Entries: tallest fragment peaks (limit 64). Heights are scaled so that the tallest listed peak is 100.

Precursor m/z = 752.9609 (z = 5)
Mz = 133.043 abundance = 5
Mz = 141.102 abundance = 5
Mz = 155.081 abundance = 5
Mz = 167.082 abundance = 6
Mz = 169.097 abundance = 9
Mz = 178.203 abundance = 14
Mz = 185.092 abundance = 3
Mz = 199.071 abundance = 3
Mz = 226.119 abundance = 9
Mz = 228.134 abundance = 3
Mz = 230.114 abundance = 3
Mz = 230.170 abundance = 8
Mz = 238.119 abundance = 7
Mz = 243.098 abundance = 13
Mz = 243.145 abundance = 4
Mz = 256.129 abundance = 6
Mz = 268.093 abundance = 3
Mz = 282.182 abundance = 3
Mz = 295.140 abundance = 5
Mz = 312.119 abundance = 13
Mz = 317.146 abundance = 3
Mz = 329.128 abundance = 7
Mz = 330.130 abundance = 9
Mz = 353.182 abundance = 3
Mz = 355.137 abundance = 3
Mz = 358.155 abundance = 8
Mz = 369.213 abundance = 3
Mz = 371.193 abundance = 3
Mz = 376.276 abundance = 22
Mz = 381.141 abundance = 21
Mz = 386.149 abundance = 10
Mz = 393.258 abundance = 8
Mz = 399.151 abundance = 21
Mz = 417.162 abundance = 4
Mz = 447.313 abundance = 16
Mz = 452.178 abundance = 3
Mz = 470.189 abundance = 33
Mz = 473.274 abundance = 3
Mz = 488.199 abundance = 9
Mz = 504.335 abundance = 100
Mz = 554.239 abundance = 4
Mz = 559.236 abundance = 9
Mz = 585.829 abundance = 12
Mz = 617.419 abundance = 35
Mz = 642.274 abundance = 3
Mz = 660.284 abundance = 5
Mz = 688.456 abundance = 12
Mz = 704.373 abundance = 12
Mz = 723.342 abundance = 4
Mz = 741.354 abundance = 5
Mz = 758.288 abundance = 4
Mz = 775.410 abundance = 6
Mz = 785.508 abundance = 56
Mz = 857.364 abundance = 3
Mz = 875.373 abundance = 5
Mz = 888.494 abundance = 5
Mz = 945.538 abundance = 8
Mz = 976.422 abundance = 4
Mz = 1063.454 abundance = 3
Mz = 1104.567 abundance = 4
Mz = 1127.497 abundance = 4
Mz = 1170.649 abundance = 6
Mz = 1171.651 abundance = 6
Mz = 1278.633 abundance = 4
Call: [+42.0106]-AESSAATQSPSVSSSSSGAEPSALGGGGGSPGAC[+57.0215]PALGAK[+229.1629]
Probability: 90%
Alternative assignments: none in contention
Modified residues: acetylation on the N-terminus, carbamidomethylation on C34 and a TMT 6/10/11-plex tag on K40; Chemical formula: C150[13C]4H251N44[15N]O62S; Monoisotopic mass: 3759.7696 Da; Precursor error: -0.4 ppm; Share of listed intensity explained: 81%; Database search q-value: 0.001; From protein: Reticulon-3 (Rtn3, Q9ES97); Protein positions: 2-41
Fragment matches:
| m/z | ion |
|---|---|
| 133.043 | Imm-C(cam) |
| 141.102 | int(PA-CO) |
| 155.081 | int(PG) |
| 167.082 | int(SP-H2O) |
| 169.097 | int(PA) |
| 185.092 | int(SP) |
| 226.119 | int(PGA) |
| 228.134 | int(LGG) |
| 230.114 | int(TQ) |
| 230.170 | cleaved tag |
| 238.119 | int(PSA-H2O) |
| 243.098 | b2 |
| 256.129 | int(PSA) |
| 282.182 | int(PAL) |
| 312.119 | b3-H2O |
| 317.146 | int(TQS) |
| 329.128 | int(AC[+57.0215]P) |
| 330.130 | b3 |
| 369.213 | int(PSAL) |
| 371.193 | int(SPSV) |
| 376.276 | y1 |
| 386.149 | int(PGAC[+57.0215]) |
| 393.258 | y6^2+ |
| 399.151 | b4-H2O |
| 417.162 | b4 |
| 447.313 | y2 |
| 470.189 | b5-H2O |
| 473.274 | y7^2+ |
| 488.199 | b5 |
| 504.335 | y3 |
| 554.239 | int(PGAC[+57.0215]PA) |
| 559.236 | b6 |
| 585.829 | y10^2+ |
| 617.419 | y4 |
| 642.274 | b7-H2O |
| 660.284 | b7 |
| 688.456 | y5 |
| 785.508 | y6 |
| 857.364 | b9-H2O |
| 875.373 | b9 |
| 945.538 | y7 |
| 1170.649 | y10 |
| 1171.651 | y10 M+1 |

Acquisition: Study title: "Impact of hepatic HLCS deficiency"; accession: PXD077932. This one is from Mus musculus. Recorded for this sample: run type: fraction series; material: liver; genotype: Hlcs floxed; time: 24 h fasted; tmt mix: eGFP-injected control and iCre-injected Hlcs liver knockout; fraction: 21. Protease: trypsin. Data were collected with HCD fragmentation on Orbitrap Fusion Lumos.